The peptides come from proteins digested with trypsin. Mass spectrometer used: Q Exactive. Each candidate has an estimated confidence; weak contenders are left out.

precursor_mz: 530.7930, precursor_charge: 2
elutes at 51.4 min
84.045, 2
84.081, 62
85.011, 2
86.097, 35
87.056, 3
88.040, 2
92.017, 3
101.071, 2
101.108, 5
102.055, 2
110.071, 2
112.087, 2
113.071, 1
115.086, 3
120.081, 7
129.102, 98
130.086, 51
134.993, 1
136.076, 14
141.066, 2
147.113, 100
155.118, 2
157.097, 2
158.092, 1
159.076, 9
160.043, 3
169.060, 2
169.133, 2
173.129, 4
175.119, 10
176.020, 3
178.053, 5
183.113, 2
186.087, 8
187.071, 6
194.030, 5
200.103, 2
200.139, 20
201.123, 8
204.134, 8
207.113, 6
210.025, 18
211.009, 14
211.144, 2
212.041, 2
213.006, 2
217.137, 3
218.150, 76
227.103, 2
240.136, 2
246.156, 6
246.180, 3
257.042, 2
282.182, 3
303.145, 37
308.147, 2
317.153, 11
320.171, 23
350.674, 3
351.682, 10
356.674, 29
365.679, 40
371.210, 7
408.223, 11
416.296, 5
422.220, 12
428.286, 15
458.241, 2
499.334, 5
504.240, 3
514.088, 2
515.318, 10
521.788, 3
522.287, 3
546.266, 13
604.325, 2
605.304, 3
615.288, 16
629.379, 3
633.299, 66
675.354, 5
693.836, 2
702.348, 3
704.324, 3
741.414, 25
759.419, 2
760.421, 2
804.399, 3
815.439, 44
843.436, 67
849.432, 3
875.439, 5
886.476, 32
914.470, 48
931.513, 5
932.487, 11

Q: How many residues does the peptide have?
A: Its length is 9 residues.

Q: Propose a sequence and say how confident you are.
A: YRPESPLAK
Confidence: 0.99
Alternative assignments: none in contention

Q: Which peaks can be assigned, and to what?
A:
y1	147.113
y2	218.150
y4	428.286
y5	515.318
y7	741.414
y7^2+	371.210
b2	320.171
b4	546.266
b5	633.299
b5^2+	317.153
b6^2+	365.679
b7	843.436
b7^2+	422.220
b8	914.470
y1-H2O	129.102
y1-NH3	130.086
y2-H2O	200.139
y2-NH3	201.123
b2-NH3	303.145
b5-H2O	615.288
b5-H2O^2+	308.147
b6-H2O^2+	356.674
a5	605.304
a7	815.439
a8	886.476
precursor-H2O^2+	521.788
PL internal	211.144
PE internal	227.103
PLA internal	282.182
E-H2O immonium	84.045
K-NH3 immonium	84.081
L/I immonium	86.097
K immonium	101.108
E immonium	102.055
R-NH3 immonium	112.087
Y immonium	136.076
precursor-H2O^2+ M+1	522.287

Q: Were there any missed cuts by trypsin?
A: No.

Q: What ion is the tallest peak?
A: Ion: y1. m/z: 147.113. Corresponds to the last residue (K), charge 1+.